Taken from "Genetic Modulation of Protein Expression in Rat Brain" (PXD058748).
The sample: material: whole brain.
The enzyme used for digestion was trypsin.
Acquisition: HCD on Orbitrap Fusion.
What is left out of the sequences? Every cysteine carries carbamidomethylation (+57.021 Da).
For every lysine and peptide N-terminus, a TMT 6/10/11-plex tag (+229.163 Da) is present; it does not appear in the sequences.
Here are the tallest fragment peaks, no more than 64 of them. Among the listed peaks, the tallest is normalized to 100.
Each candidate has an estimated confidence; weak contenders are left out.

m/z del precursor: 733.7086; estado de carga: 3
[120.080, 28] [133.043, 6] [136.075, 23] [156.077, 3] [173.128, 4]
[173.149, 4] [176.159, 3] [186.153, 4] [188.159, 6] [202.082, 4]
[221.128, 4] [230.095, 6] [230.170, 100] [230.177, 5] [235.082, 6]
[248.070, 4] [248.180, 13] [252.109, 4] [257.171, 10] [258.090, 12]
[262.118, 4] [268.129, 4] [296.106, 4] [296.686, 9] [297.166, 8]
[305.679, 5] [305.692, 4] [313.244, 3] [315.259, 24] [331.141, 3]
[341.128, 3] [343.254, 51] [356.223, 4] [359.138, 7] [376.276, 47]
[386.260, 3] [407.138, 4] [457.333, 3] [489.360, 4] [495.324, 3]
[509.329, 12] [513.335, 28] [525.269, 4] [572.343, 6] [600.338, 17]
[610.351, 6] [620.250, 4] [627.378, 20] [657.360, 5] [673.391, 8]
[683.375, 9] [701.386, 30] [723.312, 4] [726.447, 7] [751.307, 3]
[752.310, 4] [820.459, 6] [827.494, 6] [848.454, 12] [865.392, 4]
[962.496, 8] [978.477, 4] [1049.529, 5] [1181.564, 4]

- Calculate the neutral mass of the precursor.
  The calculation (m/z − 1.00728) × 3 returns 2198.104 Da.

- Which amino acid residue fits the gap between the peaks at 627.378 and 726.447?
  The residue mass of valine (V) is 99.068, which matches the gap of 99.069.

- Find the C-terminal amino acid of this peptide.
  Lysine, K.

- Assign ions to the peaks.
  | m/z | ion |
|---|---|
| 376.276 | y1 |
| 513.335 | y2 |
| 257.171 | y2++ |
| 627.378 | y3 |
| 726.447 | y4 |
| 827.494 | y5 |
| 343.254 | b1 |
| 600.338 | b3 |
| 701.386 | b4 |
| 848.454 | b5 |
| 962.496 | b6 |
| 1049.529 | b7 |
| 495.324 | y2-H2O |
| 610.351 | y3-NH3 |
| 305.679 | y3-NH3++ |
| 683.375 | b4-H2O |
| 315.259 | a1 |
| 572.343 | a3 |
| 673.391 | a4 |
| 820.459 | a5 |
| 202.082 | internal NS |
| 230.095 | internal PC-CO |
| 248.070 | internal SC |
| 252.109 | internal NH |
| 258.090 | internal PC |
| 262.118 | internal FN |
| 341.128 | internal PCT-H2O |
| 359.138 | internal PCT |
| 620.250 | internal PCTFN |
| 120.080 | immonium F |
| 133.043 | immonium C(cam) |
| 136.075 | immonium Y |
| 230.170 | cleaved tag |

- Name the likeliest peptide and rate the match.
  LPCTFNSCYTVNHK, almost certain